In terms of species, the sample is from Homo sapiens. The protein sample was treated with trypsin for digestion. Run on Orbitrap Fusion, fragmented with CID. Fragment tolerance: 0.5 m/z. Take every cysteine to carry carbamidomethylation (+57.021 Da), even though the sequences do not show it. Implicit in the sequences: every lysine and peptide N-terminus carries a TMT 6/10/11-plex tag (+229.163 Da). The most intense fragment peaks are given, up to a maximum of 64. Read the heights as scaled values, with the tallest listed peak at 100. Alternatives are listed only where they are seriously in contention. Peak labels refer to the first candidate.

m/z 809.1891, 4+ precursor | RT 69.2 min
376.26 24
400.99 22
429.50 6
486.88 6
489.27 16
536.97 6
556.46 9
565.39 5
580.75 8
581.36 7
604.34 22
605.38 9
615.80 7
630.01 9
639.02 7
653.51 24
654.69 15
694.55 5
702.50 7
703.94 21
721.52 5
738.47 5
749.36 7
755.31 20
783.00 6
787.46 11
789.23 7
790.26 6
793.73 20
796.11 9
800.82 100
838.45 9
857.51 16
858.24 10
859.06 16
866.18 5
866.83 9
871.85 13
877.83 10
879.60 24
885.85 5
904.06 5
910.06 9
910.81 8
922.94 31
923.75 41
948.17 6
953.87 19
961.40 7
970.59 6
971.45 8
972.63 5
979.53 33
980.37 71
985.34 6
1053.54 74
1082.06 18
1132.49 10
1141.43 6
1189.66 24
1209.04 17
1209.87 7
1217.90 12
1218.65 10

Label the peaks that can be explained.
- 800.82: y5
- 1053.54: b17++
- 979.53: b16++
- 922.94: b15++
- 376.26: y1
- 400.99: y5++
- 604.34: y3
- 857.51: y6
- 489.27: y2
- 1217.90: b21++
- 1132.49: b19++
- 866.83: b14++
- 605.38: y3 isotope
- 971.45: y7
- 639.02: y10++
- 429.50: y6++
- 970.59: b16-H2O++
- 536.97: y8++
- 565.39: y9++
- 972.63: y7 isotope

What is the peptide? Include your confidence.
- SSFVCVLLSHGEEGIIFGTNGPVDLK: 0.99

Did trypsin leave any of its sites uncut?
No site was missed.

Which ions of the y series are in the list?
y1, y2, y3, y5, y6, y7, y8, y9 and y10.

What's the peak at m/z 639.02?
Identity of m/z 639.02: y10++ - the last 10 residues (FGTNGPVDLK), charge 2+.

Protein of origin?
Caspase-3 (CASP3, P42574), residues 112 to 137.